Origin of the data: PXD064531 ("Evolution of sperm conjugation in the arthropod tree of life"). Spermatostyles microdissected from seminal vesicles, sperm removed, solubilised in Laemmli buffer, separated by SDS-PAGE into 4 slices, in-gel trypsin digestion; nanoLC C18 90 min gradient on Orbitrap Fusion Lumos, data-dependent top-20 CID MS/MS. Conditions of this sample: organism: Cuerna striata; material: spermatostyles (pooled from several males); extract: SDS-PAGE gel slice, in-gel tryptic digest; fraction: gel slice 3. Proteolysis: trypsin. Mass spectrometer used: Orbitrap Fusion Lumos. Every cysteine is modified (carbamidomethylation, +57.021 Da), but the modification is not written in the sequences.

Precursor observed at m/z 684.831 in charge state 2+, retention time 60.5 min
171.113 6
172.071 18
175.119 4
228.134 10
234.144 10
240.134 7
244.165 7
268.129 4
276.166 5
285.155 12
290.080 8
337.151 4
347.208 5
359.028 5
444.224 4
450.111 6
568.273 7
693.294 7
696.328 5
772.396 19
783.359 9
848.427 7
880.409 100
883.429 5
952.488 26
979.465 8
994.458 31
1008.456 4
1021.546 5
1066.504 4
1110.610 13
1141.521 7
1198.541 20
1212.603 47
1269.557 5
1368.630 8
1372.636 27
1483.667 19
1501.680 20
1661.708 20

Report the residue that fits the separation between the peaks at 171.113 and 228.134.
The match is glycine (G): gap 57.021, residue mass 57.021.

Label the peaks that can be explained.
175.119 -> y1 +R; 276.166 -> y2 +T; 568.273 -> y4 +YE; 696.328 -> y5 +Q; 783.359 -> y6 +S; 880.409 -> y7 +P; 994.458 -> y8 +N; 1141.521 -> y9 +F; 1198.541 -> y10 +G; 171.113 -> b2 +VA; 228.134 -> b3 +G

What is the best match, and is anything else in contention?
VAGFNPSQYETR (secure)

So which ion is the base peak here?
That peak, m/z 880.409, is y7: the last 7 residues (PSQYETR), charge 1+.

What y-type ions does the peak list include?
y1, y2, y4, y5, y6, y7, y8, y9 and y10.